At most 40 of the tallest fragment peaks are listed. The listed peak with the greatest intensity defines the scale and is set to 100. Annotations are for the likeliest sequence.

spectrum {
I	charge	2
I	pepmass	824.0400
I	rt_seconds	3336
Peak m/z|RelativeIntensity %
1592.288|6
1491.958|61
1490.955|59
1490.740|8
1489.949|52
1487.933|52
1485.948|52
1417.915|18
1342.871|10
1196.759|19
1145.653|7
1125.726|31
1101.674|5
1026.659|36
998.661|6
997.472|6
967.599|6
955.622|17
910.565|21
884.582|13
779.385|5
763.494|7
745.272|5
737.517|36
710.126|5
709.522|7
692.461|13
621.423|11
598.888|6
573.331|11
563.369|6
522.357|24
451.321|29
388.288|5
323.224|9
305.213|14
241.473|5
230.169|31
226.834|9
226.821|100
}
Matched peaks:
* 451.321 = y(1) +K[TMTpro]
* 522.357 = y(2) +A
* 621.423 = y(3) +V
* 692.461 = y(4) +A
* 763.494 = y(5) +A
* 910.565 = y(6) +F
* 737.517 = b(1) +[TMTpro]-K[TMTpro]
* 884.582 = b(2) +F
* 955.622 = b(3) +A
* 1026.659 = b(4) +A
* 1125.726 = b(5) +V
* 563.369 = b(5)^2
* 1196.759 = b(6) +A
* 598.888 = b(6)^2
* 709.522 = a(1)
* 998.661 = a(4)
* 305.213 = whole tag
Peptide call: [TMTpro]-K[TMTpro]FAAVAK[TMTpro]
Certainty: 99%
PTMs: a TMTpro tag on the N-terminus, a TMTpro tag on K1 and a TMTpro tag on K7 | Elemental formula: C59[13C]21H134N12[15N]6O17 | Theoretical neutral mass: 1646.0701 Da | Backbone bonds with an ion: 6 of 6 | Protein's organism: Bdellovibrio bacteriovorus | Measured neutral mass: 1646.065 Da | Residues the ladder does not order: none

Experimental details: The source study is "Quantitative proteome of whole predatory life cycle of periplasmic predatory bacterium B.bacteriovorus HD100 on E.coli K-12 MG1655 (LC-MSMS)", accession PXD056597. Species of origin: Bdellovibrio bacteriovorus HD100. Sample conditions: strain: HD100 and K-12 MG1655; material: cell pellet; genotype: wild type; medium: Ca/HEPES buffer. Digestion protease: trypsin. Instrument of acquisition: Orbitrap Fusion Lumos.